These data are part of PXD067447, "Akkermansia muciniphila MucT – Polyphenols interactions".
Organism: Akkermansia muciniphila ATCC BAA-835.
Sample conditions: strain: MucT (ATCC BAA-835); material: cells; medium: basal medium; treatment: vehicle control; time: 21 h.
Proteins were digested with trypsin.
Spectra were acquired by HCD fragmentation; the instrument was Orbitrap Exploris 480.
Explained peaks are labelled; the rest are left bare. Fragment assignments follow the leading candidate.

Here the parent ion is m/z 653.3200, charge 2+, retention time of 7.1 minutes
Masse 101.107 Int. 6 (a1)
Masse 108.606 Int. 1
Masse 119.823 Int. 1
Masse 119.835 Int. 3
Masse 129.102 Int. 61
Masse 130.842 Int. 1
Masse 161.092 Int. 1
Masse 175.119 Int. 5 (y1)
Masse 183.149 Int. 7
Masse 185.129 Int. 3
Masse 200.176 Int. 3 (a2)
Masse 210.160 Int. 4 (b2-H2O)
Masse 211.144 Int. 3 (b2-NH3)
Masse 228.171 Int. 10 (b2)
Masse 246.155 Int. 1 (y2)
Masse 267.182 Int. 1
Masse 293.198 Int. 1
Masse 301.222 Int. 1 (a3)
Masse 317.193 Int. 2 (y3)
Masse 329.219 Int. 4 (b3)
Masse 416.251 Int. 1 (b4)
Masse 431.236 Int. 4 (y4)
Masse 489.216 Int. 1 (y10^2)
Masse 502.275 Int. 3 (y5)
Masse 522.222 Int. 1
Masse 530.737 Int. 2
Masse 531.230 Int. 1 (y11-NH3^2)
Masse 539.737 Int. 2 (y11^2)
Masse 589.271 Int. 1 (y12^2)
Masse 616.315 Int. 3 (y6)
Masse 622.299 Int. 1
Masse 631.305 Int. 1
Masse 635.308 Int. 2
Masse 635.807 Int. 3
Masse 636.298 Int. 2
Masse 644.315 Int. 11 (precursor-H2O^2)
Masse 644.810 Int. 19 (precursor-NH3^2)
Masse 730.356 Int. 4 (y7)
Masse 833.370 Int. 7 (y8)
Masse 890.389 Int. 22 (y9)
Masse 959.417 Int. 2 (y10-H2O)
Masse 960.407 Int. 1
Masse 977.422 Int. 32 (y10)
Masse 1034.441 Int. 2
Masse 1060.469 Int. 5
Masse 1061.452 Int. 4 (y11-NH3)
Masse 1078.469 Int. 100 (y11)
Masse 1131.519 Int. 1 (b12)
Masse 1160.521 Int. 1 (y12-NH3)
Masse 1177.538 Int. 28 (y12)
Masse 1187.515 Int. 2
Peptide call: KVTSGCNNANAAR
Chance of being right: 0.99
Chemical formula: C50H88N20O19S
Protein: Glycoside hydrolase family 2 sugar binding (Amuc_0290, B2UMS6)
Location: 601-613
Species: Akkermansia muciniphila
Observed mass: 1304.625 Da
Order taken from the database: none